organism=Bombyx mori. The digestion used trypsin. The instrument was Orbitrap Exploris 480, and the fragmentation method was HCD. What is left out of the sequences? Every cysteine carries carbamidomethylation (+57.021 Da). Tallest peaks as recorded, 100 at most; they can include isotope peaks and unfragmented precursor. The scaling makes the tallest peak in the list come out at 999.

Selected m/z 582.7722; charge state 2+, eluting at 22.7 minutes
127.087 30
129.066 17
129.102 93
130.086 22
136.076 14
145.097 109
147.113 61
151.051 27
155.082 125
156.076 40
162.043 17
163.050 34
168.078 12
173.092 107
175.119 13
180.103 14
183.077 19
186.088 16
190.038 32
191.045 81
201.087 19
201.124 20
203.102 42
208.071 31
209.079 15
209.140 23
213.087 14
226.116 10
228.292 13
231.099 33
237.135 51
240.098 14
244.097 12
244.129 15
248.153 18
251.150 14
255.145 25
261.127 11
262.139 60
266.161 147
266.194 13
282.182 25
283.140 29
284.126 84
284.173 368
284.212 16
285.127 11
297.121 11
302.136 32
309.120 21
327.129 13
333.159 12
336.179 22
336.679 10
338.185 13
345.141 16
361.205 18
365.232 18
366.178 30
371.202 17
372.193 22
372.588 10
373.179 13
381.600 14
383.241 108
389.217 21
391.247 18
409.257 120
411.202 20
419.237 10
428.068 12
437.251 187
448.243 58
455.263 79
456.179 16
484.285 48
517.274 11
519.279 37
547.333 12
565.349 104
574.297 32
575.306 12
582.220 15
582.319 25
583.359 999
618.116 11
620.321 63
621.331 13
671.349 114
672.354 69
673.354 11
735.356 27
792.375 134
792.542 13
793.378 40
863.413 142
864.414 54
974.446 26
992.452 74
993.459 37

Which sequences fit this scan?
ATEAGDTASVDK
Confidence: 99%
Alternatives: none

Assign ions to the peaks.
863.413,y(9)
792.375,y(8)
155.082,b(2)-H2O
145.097,a(2)
173.092,b(2)
129.102,y(1)-H2O
284.126,b(3)-H2O
992.452,y(10)
620.321,y(6)
147.113,y(1)
262.139,y(2)
448.243,y(4)
864.414,y(9) M+1
793.378,y(8) M+1
993.459,y(10) M+1
519.279,y(5)
302.136,b(3)
735.356,y(7)
974.446,y(10)-H2O
130.086,y(1)-NH3
361.205,y(3)
345.141,int. AGDT
244.129,y(2)-H2O
373.179,b(4)
285.127,b(3)-H2O M+1